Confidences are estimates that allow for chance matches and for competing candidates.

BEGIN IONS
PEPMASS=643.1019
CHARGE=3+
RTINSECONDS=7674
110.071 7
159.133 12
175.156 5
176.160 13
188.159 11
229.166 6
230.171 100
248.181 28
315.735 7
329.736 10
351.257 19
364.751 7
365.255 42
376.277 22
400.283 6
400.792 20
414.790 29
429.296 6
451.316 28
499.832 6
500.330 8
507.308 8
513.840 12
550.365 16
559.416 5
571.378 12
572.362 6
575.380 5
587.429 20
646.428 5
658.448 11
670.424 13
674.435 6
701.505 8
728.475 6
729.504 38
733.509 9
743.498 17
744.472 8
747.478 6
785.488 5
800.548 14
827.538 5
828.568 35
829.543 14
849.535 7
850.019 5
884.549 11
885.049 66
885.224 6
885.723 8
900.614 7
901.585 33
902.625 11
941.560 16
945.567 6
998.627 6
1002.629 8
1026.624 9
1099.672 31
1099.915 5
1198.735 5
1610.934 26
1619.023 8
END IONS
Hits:
1. (+229.16)-K(+229.16)AAVPTPAK(+229.16)K(+229.16), probability 0.99
Elemental formula: C78[13C]16H163N17[15N]4O20
Share of listed intensity explained: 38%
Bonds covered: 6 of 9
Marked peaks:
  376.28 y1
  451.32 y4^2
  550.37 y6^2
  587.43 b1
  329.74 b2^2
  729.50 b3
  365.26 b3^2
  828.57 b4
  414.79 b4^2
  513.84 b6^2
  701.51 a3
  230.17 whole tag

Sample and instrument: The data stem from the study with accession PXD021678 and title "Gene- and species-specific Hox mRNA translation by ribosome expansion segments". Biological source: Mus musculus. Recorded for this sample: strain: C3H/10T1/2; material: cell lysate; extract: 4xS1m aptamer RNA pulldown, RNase A eluate. The sample was digested using trypsin. Note that the data were acquired on LTQ Orbitrap Elite with HCD fragmentation.